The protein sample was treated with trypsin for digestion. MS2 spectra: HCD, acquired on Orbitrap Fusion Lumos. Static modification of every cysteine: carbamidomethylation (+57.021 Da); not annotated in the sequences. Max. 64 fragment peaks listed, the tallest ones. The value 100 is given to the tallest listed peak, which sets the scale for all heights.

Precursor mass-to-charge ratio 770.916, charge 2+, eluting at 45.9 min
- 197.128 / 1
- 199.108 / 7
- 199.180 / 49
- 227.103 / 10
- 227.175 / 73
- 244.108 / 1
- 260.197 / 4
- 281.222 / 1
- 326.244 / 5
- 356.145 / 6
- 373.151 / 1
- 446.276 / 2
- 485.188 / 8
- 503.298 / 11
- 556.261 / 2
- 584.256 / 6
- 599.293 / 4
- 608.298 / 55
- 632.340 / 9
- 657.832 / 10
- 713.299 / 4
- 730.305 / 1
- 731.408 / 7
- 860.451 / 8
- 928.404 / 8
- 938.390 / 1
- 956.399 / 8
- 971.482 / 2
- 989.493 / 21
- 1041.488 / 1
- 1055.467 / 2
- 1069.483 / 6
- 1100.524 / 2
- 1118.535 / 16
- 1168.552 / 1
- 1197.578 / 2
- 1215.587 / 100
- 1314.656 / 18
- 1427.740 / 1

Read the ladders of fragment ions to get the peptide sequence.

The precursor at m/z 770.916 with charge 2+ has a neutral mass of 1539.817 Da.

From a start of water plus a proton (19.018), the y ions read from the C-terminal end:
y2 260.197: +241.179 = possibly K + L/I (order not shown)
y3 446.276: +186.079 = W
y4 503.298: +57.022 = G
y5 632.340: +129.042 = E
y6 731.408: +99.068 = V
y7 860.451: +129.043 = E
y8 989.493: +129.042 = E
y9 1118.535: +129.042 = E
y10 1215.587: +97.052 = P
y11 1314.656: +99.069 = V
y12 1427.740: +113.084 = L/I
What remains between the final y ion and the whole peptide (MH+)? 113.08 = L/I

From a start of one proton (1.007), the b ions read from the N-terminal end:
b2 227.175: +226.168 = possibly L/I + L/I
b3 326.244: +99.069 = V

Result: LLVPEEEVEGW{241.179}, incomplete where a mass is shown. L is written for L/I.

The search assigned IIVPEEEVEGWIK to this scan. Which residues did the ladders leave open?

The gap of 241.179 is IK, calculated 241.179.
The peptide's calculated mass is 1539.818 Da.

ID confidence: 0.99
Fragment ions: {"y10": 1215.587, "b2": 227.175, "y10++": 608.298, "a2": 199.180, "y8": 989.493, "y11": 1314.656, "y9": 1118.535, "y4": 503.298, "internal-PE": 227.103, "y11++": 657.832, "y5": 632.340, "y7": 860.451, "internal-PEEE": 485.188, "y6": 731.408, "internal-PE-CO": 199.108, "internal-PEEEV": 584.256, "internal-PEE": 356.145, "b3": 326.244, "internal-PEEEVE": 713.299, "y10-H2O++": 599.293, "y2": 260.197, "y9-H2O": 1100.524, "y8-H2O": 971.482, "y10-H2O": 1197.578, "y3": 446.276, "internal-EGW": 373.151, "internal-GW": 244.108, "internal-VP": 197.128, "y12": 1427.740}